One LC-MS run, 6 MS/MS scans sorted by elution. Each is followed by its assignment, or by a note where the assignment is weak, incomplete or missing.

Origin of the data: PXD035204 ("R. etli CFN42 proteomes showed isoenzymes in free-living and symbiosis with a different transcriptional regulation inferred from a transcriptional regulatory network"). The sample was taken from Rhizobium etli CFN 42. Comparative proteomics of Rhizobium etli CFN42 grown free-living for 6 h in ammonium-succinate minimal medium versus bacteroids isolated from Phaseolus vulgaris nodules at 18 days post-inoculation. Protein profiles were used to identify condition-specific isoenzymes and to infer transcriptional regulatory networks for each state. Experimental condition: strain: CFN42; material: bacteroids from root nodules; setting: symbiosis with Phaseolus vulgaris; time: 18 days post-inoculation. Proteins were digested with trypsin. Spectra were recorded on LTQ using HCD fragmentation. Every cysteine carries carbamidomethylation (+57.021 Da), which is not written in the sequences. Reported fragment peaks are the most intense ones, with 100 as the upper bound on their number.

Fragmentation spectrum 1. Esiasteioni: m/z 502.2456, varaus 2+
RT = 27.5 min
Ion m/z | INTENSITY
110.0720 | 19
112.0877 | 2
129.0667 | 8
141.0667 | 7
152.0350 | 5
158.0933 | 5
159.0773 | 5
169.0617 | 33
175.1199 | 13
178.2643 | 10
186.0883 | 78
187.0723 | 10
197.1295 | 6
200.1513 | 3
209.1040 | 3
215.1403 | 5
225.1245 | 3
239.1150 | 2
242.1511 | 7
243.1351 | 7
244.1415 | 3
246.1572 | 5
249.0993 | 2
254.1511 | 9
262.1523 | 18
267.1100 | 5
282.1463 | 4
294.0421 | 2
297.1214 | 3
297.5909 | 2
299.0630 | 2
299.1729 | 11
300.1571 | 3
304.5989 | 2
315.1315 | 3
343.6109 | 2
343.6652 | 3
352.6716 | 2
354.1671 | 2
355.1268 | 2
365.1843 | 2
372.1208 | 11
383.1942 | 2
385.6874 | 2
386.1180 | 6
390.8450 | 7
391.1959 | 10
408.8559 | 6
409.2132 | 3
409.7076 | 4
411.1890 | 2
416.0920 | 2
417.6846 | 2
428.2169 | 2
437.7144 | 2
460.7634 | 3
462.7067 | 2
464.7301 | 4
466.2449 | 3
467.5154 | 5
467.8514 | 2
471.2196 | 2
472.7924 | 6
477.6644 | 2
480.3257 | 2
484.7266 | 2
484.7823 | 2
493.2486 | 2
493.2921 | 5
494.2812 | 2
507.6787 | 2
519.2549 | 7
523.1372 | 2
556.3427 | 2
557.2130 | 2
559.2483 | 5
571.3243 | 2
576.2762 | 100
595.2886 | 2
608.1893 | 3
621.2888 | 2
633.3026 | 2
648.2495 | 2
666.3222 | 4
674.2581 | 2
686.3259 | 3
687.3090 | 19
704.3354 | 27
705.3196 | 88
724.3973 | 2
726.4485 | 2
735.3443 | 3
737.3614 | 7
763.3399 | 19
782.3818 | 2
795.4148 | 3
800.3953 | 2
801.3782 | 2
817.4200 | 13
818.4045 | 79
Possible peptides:
1. GQIQ[+0.9840]GQESR | about even
Observed mass: 1002.477 Da
Ions assigned: imm(R-NH3) (112.0877); a2 (158.0933); int(Q[+0.9840]G-CO) (159.0773); b2-NH3 (169.0617); y1 (175.1199); b2 (186.0883); int(Q[+0.9840]G) (187.0723); int(IQ[+0.9840]-CO) (215.1403); int(QI) (242.1511); int(IQ[+0.9840]) (243.1351); y2-H2O (244.1415); y2 (262.1523); b3-NH3 (282.1463); b3 (299.1729); int(IQ[+0.9840]G) (300.1571); int(Q[+0.9840]GQ) (315.1315); y3 (391.1959); y7(2+) (409.7076); b4-NH3 (411.1890); b4 (428.2169); y8-H2O(2+) (464.7301); y4 (519.2549); y5-NH3 (559.2483); y5 (576.2762); b6-H2O (595.2886); y6-H2O (687.3090); y6 (705.3196); y7-H2O (800.3953); y7-NH3 (801.3782); y7 (818.4045)

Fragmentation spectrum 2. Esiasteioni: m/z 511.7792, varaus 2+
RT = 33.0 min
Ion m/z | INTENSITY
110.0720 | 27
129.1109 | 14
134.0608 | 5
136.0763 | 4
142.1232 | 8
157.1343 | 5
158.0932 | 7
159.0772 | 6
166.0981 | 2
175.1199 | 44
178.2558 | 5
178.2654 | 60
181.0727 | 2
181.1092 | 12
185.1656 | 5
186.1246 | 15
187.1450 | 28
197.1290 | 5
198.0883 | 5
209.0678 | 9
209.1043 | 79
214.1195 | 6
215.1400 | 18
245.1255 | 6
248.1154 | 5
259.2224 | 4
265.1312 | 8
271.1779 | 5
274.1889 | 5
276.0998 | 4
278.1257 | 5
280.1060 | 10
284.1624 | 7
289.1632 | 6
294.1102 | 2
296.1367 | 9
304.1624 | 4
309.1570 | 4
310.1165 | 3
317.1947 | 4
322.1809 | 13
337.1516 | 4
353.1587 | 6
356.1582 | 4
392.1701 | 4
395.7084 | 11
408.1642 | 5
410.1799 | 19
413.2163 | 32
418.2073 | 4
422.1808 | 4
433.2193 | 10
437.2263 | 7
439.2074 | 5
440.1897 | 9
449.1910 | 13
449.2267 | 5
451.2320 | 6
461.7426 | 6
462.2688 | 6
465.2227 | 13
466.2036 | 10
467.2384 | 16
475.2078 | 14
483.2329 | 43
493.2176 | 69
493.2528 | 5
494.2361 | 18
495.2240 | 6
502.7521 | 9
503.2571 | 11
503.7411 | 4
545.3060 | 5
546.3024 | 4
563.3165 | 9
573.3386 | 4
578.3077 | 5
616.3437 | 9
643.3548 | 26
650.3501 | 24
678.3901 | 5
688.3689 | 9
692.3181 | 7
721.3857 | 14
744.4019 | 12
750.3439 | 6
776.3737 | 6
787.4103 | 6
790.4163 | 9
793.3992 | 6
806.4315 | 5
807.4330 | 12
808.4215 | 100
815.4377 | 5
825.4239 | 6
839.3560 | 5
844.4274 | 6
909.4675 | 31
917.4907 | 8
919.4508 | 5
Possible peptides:
1. ITSASTTSVR | almost certain
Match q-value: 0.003 | Observed mass: 1021.544 Da
Ions assigned: y1-NH3 (158.0932); y1 (175.1199); a2 (187.1450); b2-H2O (197.1290); b2 (215.1400); y2 (274.1889); b3-H2O (284.1624); y8-H2O(2+) (395.7084); y4 (462.2688); y5-H2O (545.3060); y5 (563.3165); y6 (650.3501); y7 (721.3857); y8-H2O (790.4163); y8 (808.4215); y9 (909.4675)

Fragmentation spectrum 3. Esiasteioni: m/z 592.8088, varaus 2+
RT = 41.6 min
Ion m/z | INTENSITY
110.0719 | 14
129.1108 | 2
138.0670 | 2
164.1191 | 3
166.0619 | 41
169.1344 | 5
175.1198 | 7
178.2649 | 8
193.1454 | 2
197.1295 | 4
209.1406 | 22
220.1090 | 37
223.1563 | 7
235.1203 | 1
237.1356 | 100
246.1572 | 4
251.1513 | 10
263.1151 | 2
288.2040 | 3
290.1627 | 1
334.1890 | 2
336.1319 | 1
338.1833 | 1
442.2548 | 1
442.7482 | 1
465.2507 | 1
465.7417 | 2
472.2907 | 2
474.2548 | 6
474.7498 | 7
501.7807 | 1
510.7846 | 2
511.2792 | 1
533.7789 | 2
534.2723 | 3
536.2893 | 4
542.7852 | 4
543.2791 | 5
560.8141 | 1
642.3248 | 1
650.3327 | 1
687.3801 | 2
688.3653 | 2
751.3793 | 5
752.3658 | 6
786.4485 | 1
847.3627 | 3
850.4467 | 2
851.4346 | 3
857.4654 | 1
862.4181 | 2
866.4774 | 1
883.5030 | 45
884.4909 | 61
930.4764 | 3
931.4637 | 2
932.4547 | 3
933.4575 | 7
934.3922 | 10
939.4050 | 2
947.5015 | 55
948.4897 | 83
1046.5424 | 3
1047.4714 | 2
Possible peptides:
1. VHPVTN[+0.9840]TIM[+15.9949]R | about even
Observed mass: 1183.603 Da
Ions assigned: imm(H) (110.0719); int(PV-CO) (169.1344); y1 (175.1198); int(PV) (197.1295); a2 (209.1406); int(HP) (235.1203); b2 (237.1356); b3 (334.1890); y8-CH4SO(2+) (442.7482); y8-H2O(2+) (465.7417); y4-CH4SO (472.2907); y8(2+) (474.7498); y9-CH4SO(2+) (511.2792); y9-H2O(2+) (534.2723); y4 (536.2893); y9(2+) (543.2791); prec-CH4SO(2+) (560.8141); y6-CH4SO (688.3653); y6 (752.3658); y7 (851.4346); y8-CH4SO (884.4909); y8-H2O (930.4764); y8-NH3 (931.4637); y8 (948.4897)

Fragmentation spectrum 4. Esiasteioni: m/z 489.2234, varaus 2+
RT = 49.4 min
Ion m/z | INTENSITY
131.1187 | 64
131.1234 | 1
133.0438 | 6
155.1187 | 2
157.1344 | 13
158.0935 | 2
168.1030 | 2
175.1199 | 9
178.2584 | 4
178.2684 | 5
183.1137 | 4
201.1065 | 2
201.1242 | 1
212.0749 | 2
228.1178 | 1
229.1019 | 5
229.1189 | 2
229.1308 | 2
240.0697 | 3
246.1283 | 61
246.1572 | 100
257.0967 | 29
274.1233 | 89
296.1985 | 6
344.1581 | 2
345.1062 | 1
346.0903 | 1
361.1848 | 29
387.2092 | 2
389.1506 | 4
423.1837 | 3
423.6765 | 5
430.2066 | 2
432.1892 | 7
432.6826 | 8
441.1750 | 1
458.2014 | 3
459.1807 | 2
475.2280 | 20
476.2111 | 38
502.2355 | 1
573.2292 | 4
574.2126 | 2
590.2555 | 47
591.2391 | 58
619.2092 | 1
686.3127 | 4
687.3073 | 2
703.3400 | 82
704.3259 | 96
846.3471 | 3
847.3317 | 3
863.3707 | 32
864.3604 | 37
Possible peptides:
1. LCIDN[+0.9840]DAR | almost certain
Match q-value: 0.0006 | Observed mass: 976.432 Da
Ions assigned: imm(C(cam)) (133.0438); y1-NH3 (158.0935); y1 (175.1199); int(ID-CO) (201.1242); int(ID) (229.1189); y2-NH3 (229.1308); a2 (246.1283); y2 (246.1572); b2 (274.1233); y3-NH3 (344.1581); int(DN[+0.9840]D) (346.0903); y3 (361.1848); b3 (387.2092); int(CID) (389.1506); y7-H2O(2+) (423.6765); y7(2+) (432.6826); y4-H2O (458.2014); y4-NH3 (459.1807); y4 (476.2111); b4 (502.2355); y5-H2O (573.2292); y5-NH3 (574.2126); y5 (591.2391); y6-H2O (686.3127); y6 (704.3259); y7-H2O (846.3471); y7-NH3 (847.3317); y7 (864.3604)

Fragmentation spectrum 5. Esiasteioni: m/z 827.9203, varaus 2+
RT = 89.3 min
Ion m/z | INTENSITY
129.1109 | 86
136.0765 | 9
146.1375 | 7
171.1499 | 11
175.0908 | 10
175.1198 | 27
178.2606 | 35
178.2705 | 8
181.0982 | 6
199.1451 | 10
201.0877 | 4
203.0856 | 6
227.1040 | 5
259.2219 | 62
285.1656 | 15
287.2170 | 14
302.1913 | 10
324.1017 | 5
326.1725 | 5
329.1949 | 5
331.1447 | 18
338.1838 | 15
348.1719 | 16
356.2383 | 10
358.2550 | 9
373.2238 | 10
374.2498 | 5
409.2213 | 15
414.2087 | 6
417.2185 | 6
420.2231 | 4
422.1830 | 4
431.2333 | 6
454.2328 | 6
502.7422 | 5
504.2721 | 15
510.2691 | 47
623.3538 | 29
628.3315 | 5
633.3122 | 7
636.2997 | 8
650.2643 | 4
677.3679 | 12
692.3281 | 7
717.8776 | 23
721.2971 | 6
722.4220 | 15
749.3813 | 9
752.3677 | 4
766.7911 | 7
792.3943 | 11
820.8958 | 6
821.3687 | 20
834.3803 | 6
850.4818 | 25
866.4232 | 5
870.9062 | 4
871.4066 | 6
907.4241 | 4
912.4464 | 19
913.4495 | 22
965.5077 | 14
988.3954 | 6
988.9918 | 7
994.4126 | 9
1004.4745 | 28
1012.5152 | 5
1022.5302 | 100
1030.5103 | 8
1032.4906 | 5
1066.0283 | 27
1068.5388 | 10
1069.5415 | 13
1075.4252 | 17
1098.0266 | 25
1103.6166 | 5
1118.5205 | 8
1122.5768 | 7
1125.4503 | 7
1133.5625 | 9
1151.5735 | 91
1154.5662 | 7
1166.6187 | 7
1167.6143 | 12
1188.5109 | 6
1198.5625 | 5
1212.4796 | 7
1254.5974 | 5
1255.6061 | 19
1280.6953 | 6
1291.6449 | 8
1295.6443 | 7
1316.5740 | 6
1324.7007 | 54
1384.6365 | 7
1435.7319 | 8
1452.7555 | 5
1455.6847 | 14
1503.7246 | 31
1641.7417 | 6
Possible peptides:
1. VVAEGEGVYITDTSGR at M+2 | highly likely
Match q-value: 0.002 | Observed mass: 1653.826 Da (M+2 peak)
Ions assigned: imm(Y) (136.0765); a2 (171.1499); y1 (175.1198); b2 (199.1451); y4 (420.2231); y6 (636.2997); y13(2+) (692.3281); y7 (749.3813); y8 (912.4464); y8 isotope (913.4495); y10 (1068.5388); y10 isotope (1069.5415); y12 (1254.5974); y12 isotope (1255.6061)

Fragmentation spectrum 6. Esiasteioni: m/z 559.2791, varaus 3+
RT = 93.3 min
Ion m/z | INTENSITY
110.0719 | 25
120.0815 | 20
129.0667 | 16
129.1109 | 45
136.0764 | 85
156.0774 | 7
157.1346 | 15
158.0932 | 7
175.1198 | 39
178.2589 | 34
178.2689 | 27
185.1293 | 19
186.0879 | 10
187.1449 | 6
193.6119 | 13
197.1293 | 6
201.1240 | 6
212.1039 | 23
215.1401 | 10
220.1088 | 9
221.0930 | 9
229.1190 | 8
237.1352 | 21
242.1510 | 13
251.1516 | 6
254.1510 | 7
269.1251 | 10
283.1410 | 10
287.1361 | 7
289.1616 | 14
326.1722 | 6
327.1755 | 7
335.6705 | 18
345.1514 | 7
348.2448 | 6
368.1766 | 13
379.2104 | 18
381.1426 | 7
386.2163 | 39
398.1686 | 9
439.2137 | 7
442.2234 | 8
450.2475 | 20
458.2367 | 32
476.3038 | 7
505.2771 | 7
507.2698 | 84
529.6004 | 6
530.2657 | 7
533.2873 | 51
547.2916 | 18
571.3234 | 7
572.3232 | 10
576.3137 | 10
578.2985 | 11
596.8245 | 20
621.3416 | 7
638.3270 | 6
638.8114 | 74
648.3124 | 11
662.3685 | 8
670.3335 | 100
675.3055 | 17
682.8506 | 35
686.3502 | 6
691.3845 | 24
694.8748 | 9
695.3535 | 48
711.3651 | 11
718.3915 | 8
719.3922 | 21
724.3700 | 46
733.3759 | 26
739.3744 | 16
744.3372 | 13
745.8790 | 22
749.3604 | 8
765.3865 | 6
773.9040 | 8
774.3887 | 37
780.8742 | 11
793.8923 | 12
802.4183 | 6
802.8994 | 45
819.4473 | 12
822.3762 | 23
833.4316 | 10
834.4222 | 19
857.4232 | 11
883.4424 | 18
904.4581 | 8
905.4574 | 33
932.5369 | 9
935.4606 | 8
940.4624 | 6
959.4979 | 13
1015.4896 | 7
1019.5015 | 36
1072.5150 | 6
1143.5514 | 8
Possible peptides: none found
Observed mass: 1674.815 Da